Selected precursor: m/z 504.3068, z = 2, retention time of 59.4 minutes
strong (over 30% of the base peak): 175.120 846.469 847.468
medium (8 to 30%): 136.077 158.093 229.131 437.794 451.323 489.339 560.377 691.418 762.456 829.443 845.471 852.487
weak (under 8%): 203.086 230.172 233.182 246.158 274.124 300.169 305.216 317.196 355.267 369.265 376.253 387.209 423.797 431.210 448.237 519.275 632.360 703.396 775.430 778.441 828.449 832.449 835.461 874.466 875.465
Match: [TMTpro]-ALAMAAR
P(correct): 0.99
Error: +7.2 ppm; Explained intensity: 36%; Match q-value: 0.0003; Organism: Mus musculus
Interpreted peaks: [(158.093, "y1-NH3"), (175.120, "y1"), (229.131, "y2-NH3"), (246.158, "y2"), (274.124, "int(AMA)"), (300.169, "y3-NH3"), (305.216, "tag ion"), (317.196, "y3"), (376.253, "b1"), (387.209, "int(LAMA)"), (431.210, "y4-NH3"), (448.237, "y4"), (489.339, "b2"), (519.275, "y5"), (560.377, "b3"), (632.360, "y6"), (691.418, "b4"), (762.456, "b5")]

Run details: The biological source of the sample is Mus musculus. Experimental condition: run type: fraction series; material: hippocampus; fraction: 1. Enzymatic digestion was performed using trypsin. Mass spectrometer Orbitrap Exploris 480, fragmentation HCD.